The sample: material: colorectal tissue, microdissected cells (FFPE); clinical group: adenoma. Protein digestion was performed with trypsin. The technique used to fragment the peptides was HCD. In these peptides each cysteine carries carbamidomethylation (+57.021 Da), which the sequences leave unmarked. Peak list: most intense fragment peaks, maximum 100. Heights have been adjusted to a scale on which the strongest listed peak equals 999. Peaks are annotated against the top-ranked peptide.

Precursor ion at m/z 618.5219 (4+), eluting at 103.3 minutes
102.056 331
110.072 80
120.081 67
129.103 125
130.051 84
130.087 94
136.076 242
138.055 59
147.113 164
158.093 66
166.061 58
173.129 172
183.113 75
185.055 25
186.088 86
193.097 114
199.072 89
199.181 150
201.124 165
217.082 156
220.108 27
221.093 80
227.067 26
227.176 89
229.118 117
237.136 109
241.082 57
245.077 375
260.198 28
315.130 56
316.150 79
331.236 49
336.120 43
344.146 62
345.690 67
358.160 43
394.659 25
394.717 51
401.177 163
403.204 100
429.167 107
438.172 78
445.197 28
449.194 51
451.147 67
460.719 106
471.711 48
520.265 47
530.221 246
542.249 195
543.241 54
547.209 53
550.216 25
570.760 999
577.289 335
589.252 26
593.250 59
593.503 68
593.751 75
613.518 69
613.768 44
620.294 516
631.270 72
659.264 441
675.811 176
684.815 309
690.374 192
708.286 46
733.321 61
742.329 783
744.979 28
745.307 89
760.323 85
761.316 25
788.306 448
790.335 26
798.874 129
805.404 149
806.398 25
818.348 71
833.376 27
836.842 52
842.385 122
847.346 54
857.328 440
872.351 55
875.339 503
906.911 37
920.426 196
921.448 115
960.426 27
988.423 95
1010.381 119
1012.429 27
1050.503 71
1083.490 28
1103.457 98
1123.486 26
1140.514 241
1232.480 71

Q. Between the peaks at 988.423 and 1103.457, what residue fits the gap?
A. Observed 115.034, residue mass 115.027, matched to asparagine (N) with deamidation.

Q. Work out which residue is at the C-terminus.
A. The residue is lysine (K).

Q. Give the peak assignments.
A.
102.056 → immonium E
129.103 → y1-H2O
130.087 → y1-NH3
136.076 → immonium Y
147.113 → y1
173.129 → int. SL-CO
183.113 → int. SL-H2O
193.097 → int. GY-CO
199.072 → int. ES-H2O
201.124 → int. SL
217.082 → int. ES
221.093 → int. GY
227.067 → int. ED-H2O
229.118 → int. LN[+0.9840]
245.077 → int. ED
316.150 → int. SLN[+0.9840]
336.120 → int. GYD
344.146 → int. N[+0.9840]EV
345.690 → y6 2+
358.160 → int. LN[+0.9840]E
394.659 → b6 2+
401.177 → b3
403.204 → y7 2+
429.167 → b7-H2O 2+
438.172 → b7 2+
445.197 → int. ESLN[+0.9840]
451.147 → int. GYDD
460.719 → y8 2+
520.265 → y4
530.221 → b4
542.249 → y9 2+
570.760 → y10 2+
577.289 → y5
620.294 → y11 2+
631.270 → a5
659.264 → b5
675.811 → y12-H2O 2+
684.815 → y12 2+
690.374 → y6
733.321 → y13-H2O 2+
742.329 → y13 2+
788.306 → b6
798.874 → y14 2+
805.404 → y7
833.376 → y15-H2O 2+
842.385 → y15 2+
847.346 → a7
857.328 → b7-H2O
875.339 → b7
906.911 → y16 2+
920.426 → y8
960.426 → a8
988.423 → b8
1083.490 → y9
1103.457 → b9
1123.486 → y10-NH3
1140.514 → y10

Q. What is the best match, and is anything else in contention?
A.
1) REDEEESLN[+0.9840]EVGYDDIGGCRK (high)

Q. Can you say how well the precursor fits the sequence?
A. theoretical_mz=618.5211; error=+1.2 ppm.

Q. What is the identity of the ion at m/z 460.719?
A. The identity of the m/z 460.719 peak is y8 2+: the last 8 residues (DDIGGCRK), charge 2+.